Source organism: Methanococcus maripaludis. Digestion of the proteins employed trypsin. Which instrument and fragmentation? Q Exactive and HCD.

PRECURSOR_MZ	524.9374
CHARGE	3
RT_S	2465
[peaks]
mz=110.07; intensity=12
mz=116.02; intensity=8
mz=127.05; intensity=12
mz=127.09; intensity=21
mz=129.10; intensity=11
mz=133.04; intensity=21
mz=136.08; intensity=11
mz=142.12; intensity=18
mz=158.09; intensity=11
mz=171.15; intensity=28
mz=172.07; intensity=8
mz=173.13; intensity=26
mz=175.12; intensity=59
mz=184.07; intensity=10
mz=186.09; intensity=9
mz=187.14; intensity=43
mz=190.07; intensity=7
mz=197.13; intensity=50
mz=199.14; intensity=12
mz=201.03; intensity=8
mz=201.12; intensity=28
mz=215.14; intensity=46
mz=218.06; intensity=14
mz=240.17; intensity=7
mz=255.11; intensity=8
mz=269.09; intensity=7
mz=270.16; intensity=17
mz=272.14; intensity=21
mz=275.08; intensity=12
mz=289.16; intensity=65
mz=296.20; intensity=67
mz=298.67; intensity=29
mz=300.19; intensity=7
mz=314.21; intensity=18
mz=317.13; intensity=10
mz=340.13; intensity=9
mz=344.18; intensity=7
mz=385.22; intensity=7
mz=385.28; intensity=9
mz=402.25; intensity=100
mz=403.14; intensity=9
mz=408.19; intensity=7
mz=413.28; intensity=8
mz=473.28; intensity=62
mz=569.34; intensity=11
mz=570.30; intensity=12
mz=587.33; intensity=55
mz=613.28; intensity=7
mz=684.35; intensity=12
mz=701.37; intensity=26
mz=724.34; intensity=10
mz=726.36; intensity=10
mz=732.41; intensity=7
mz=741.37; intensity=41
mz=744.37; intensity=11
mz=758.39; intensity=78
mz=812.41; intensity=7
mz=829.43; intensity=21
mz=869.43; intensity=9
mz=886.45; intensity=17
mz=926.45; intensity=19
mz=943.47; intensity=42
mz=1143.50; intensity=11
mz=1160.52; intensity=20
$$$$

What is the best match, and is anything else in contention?
ITVVGC[+57.0215]GGAGNNAINR
Reliability: secure
Other possibilities: n/a

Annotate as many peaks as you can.
175.12 (y1), 289.16 (y2), 402.25 (y3), 473.28 (y4), 587.33 (y5), 701.37 (y6), 758.39 (y7), 829.43 (y8), 886.45 (y9), 943.47 (y10), 1160.52 (y12), 215.14 (b2), 314.21 (b3), 413.28 (b4), 744.37 (b8), 158.09 (y1-NH3), 272.14 (y2-NH3), 385.22 (y3-NH3), 570.30 (y5-NH3), 684.35 (y6-NH3), 741.37 (y7-NH3), 812.41 (y8-NH3), 869.43 (y9-NH3), 926.45 (y10-NH3), 1143.50 (y12-NH3), 197.13 (b2-H2O), 296.20 (b3-H2O), 726.36 (b8-H2O), 187.14 (a2), 385.28 (a4), 171.15 (internal VV-CO), 172.07 (internal GN), 173.13 (internal TV-CO), 186.09 (internal NA), 190.07 (internal GC[+57.0215]-CO), 199.14 (internal VV), 201.12 (internal TV), 218.06 (internal GC[+57.0215]), 275.08 (internal GC[+57.0215]G), 300.19 (internal TVV), 317.13 (internal VGC[+57.0215]), 133.04 (immonium C(cam))

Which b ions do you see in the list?
b2, b3, b4 and b8.

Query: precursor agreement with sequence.
Theoretical m/z = 524.9352, thus error = +4.2 ppm.

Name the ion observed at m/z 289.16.
The signal at m/z 289.16 corresponds to y2, namely the last 2 residues (NR), charge 1+.